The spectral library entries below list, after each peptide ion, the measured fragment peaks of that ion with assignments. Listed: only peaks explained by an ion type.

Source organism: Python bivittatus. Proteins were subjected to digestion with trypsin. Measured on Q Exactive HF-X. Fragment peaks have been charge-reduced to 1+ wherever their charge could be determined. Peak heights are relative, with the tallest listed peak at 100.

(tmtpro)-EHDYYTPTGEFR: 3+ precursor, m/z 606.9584
110.072	18	immonium H
120.081	2	immonium F
136.076	20	immonium Y
158.092	2	y1-NH3
171.113	3	internal TP-CO
175.119	6	y1
199.108	2	internal TP
251.102	3	internal DY-CO
253.093	3	internal HD
279.098	1	internal DY
288.119	1	internal TGE
305.161	3	y2-NH3
305.214	2	tag ion
322.187	12	y2
357.177	1	internal TPTG
385.172	3	internal PTGE
406.262	2	a1
434.257	19	b1
508.252	4	y4
543.320	9	a2
553.305	1	b2-H2O
571.315	25	b2
609.299	8	y5
658.347	2	a3
668.331	3	b3-H2O
686.342	100	b3
689.324	3	y6-NH3
706.352	33	y6
807.400	4	y7
821.411	17	a4
849.406	18	b4
970.463	3	y8
1012.470	2	b5
1095.509	3	b6-H2O
Confidence: 99%

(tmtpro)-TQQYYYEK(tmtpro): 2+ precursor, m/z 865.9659
136.076	4	immonium Y
257.124	2	internal QQ
305.214	14	tag ion
378.267	4	a1
406.262	19	b1
451.320	28	y1
506.326	3	a2
516.311	3	b2-H2O
534.321	14	b2
562.352	2	y2-H2O
580.363	19	y2
634.384	6	a3
662.380	27	b3
743.426	27	y3
797.448	10	a4
825.443	30	b4
906.490	24	y4
960.511	7	a5
971.481	1	b5-NH3
988.506	27	b5
1069.553	16	y5
1123.574	4	a6
1151.570	16	b6
1180.586	3	y6-NH3
1197.613	7	y6
1252.613	1	a7
1280.612	16	b7
1308.645	3	y7-NH3
1325.672	5	y7
1730.925	100	precursor
Confidence: 99%